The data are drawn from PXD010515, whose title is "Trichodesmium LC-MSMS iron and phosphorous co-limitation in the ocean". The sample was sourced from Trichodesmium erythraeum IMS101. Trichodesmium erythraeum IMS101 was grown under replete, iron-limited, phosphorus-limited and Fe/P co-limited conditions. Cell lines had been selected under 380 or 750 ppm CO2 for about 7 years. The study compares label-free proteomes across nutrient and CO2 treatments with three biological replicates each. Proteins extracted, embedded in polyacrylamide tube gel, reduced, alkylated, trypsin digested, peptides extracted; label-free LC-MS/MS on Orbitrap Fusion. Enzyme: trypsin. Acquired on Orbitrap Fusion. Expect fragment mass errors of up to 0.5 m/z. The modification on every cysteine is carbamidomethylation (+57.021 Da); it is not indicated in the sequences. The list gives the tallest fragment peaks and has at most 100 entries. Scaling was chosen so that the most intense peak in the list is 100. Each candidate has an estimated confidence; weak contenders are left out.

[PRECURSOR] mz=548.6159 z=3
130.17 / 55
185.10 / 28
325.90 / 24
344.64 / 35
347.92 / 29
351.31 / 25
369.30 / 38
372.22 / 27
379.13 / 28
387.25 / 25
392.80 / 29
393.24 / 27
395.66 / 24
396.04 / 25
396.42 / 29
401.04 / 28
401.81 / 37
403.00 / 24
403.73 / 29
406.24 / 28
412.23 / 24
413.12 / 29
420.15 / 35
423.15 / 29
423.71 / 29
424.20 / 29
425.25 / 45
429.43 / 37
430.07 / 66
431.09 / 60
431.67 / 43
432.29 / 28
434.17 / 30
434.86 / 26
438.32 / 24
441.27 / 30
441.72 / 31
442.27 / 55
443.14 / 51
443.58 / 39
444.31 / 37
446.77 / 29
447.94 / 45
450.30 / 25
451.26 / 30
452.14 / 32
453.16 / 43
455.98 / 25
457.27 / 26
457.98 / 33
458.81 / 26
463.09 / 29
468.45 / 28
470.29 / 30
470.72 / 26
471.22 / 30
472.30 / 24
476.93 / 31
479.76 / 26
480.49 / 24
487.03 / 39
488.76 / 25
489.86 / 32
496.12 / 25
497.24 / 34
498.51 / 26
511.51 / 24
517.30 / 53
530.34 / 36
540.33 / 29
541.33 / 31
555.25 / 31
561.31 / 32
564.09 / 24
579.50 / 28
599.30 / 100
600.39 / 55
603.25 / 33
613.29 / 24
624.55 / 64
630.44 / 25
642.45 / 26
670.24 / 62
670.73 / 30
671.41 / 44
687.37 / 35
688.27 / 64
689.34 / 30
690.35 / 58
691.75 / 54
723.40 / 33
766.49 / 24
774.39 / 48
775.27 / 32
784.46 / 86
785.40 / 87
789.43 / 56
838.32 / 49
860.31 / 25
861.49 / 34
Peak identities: 392.80 = b(7)²⁺ | 443.58 = b(8)²⁺ | 470.29 = b(4) | 517.30 = y(4) | 599.30 = b(5) | 630.44 = y(5) | 670.24 = b(6) | 688.27 = y(12)²⁺ | 784.46 = b(7) | 860.31 = y(7)
Peptide candidates:
1. RIEAEANTELNQQK [very strong]
Mods: none | Chemical formula: C67H114N22O26 | Error: -1.0 ppm | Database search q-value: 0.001 | Observed mass: 1642.826 Da